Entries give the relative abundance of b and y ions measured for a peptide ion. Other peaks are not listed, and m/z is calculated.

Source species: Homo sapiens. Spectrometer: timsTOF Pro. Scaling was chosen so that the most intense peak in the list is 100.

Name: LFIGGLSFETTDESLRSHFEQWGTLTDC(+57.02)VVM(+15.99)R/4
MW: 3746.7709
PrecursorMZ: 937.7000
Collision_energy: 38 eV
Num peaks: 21
261.160 57 b2
322.154 56 y2
374.244 60 b3
421.223 45 y3
431.265 76 b4
488.287 22 b5
505.244 100 y8^2+
520.291 55 y4
584.278 46 y10^2+
601.371 48 b6
677.318 72 y11^2+
680.322 43 y5
688.403 57 b7
795.349 25 y6
835.471 30 b8
896.396 23 y7
1009.481 24 y8
1069.499 35 y17^2+
1167.550 13 y10
1169.557 13 y19^2+
1457.161 33 y24^2+

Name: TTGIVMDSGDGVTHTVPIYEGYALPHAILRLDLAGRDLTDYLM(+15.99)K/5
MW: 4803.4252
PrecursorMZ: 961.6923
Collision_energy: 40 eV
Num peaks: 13
260.124 64 b3
373.208 74 b4
472.277 37 b5
603.317 96 b6
686.314 100 b14^2+
706.366 58 y12^2+
718.344 47 b7
736.838 45 b15^2+
786.370 64 y6
786.372 51 b16^2+
977.424 21 b10
1011.556 23 y17^2+
1164.131 71 y20^2+

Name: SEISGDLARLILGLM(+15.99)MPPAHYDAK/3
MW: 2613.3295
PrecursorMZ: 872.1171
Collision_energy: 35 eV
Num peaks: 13
449.725 74 y8^2+
496.240 33 y4
578.322 12 b11^2+
589.246 67 b6
634.864 92 b12^2+
645.305 100 y11^2+
702.330 37 b7
719.917 44 b14^2+
801.389 37 y7
898.442 12 y8
957.010 49 y17^2+
1029.482 24 y9
1268.721 14 b12

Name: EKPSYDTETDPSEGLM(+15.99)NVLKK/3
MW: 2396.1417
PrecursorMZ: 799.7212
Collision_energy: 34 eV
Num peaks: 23
258.145 36 b2
524.297 52 y9^2+
601.403 21 y5
605.293 38 b5
616.339 100 y11^2+
673.853 26 y12^2+
720.320 15 b6
724.377 22 y13^2+
748.439 27 y6
821.368 27 b7
825.362 27 b15^2+
839.422 32 y15^2+
861.523 14 y7
918.544 21 y8
950.410 7 b8
978.467 30 y17^2+
1021.983 28 y18^2+
1047.587 10 y9
1070.509 61 y19^2+
1134.619 14 y10
1166.485 10 b10
1231.672 7 y11
1447.746 15 y13